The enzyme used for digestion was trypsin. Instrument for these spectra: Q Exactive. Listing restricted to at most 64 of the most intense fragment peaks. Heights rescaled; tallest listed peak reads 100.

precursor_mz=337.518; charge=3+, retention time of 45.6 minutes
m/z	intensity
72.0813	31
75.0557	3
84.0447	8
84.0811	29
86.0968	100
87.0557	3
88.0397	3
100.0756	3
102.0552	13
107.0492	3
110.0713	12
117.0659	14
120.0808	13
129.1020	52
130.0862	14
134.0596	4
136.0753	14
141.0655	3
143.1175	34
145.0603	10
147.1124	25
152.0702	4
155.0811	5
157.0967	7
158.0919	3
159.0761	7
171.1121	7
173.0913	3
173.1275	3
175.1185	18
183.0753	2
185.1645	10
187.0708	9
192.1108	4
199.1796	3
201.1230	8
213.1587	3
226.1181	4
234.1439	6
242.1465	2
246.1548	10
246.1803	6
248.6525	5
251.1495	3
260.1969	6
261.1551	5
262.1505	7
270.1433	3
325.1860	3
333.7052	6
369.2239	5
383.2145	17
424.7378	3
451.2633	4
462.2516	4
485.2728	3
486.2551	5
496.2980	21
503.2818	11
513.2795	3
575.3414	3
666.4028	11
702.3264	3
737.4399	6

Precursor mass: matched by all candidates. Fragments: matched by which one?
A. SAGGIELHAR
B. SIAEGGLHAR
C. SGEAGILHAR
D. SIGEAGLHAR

C, peptide SGEAGILHAR.

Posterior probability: 0.99
Marked peaks: 175.1185 y1; 246.1548 y2; 383.2145 y3; 192.1108 y3^2; 496.2980 y4; 248.6525 y4^2; 666.4028 y6; 333.7052 y6^2; 737.4399 y7; 369.2239 y7^2; 462.2516 y9^2; 145.0603 b2; 158.0919 y1-17; 424.7378 y8-18^2; 117.0659 a2; 84.0447 imm E-18; 86.0968 imm L/I; 102.0552 imm E; 110.0713 imm H